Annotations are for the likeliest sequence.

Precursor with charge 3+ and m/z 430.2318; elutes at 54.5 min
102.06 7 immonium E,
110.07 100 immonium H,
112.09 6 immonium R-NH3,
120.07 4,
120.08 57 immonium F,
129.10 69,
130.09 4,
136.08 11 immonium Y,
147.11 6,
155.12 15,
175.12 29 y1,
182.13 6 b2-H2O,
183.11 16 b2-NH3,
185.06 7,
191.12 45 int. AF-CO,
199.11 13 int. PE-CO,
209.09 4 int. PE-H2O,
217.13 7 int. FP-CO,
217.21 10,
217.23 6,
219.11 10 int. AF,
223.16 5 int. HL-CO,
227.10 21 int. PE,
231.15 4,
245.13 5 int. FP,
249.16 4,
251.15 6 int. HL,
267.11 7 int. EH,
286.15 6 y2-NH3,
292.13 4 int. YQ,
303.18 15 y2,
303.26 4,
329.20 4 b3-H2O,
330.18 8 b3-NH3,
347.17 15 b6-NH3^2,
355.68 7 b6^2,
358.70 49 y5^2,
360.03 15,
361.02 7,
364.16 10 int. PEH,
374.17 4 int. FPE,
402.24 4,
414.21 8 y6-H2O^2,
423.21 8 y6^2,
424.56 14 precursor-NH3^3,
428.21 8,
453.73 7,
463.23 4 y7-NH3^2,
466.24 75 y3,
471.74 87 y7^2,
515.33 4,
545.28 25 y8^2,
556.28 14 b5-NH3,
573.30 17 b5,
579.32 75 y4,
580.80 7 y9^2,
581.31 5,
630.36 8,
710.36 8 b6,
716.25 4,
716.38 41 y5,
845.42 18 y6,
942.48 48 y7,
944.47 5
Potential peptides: {"KAFPEHLYQR": "near certain, 99%"}
Calculated monoisotopic mass: 1287.6724 Da | Precursor error: +0.9 ppm | Source protein: Dihydropyrimidinase-related protein 1 (CRMP1, Q14194) | Organism: Homo sapiens

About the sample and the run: The sample analysed here came from Homo sapiens. Sample conditions: material: brain tissue; clinical group: control. The digestion used trypsin. MS/MS on Q Exactive HF, fragmentation by HCD.